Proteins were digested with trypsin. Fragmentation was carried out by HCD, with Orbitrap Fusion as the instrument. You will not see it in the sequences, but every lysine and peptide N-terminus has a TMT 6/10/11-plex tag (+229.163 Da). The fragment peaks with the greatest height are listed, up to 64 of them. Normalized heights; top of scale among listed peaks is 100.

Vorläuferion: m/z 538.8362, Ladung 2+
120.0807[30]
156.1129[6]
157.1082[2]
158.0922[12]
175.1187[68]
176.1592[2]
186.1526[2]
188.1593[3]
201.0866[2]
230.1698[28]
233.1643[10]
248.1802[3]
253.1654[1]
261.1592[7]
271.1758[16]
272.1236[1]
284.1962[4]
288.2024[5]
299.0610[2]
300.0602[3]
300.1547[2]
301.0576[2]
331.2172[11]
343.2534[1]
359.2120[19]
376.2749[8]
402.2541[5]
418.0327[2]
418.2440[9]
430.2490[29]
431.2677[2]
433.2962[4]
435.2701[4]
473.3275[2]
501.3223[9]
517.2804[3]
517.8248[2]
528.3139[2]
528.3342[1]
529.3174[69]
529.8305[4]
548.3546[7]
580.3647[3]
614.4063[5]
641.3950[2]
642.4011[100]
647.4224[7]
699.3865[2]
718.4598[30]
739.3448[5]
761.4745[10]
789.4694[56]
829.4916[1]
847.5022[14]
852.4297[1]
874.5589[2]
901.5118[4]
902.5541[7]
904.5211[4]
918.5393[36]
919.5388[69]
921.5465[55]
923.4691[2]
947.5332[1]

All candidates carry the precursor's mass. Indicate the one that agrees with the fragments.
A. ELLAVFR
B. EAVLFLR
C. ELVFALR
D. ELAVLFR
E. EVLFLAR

Answer: B
The counts of b and y ions that match are 4 for A, 12 for B, 6 for C, 6 for D and 4 for E.

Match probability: 0.99
Ion assignments:
| m/z | ion |
|---|---|
| 642.40 | b4 |
| 529.32 | b3 |
| 175.12 | y1 |
| 789.47 | b5 |
| 120.08 | imm F |
| 718.46 | y6 |
| 430.25 | b2 |
| 230.17 | whole tag |
| 359.21 | b1 |
| 271.18 | y2-NH3 |
| 158.09 | y1-NH3 |
| 331.22 | a1 |
| 761.47 | a5 |
| 233.16 | LF-CO internal |
| 418.24 | y3-NH3 |
| 501.32 | a3 |
| 902.55 | b6 |
| 261.16 | LF internal |
| 548.35 | y4 |
| 647.42 | y5 |
| 614.41 | a4 |
| 288.20 | y2 |
| 402.25 | a2 |
| 435.27 | y3 |
| 284.20 | AVL internal |
| 529.83 | p-H2O++ |
| 874.56 | a6 |
| 157.11 | y1-H2O |
| 431.27 | AVLF internal |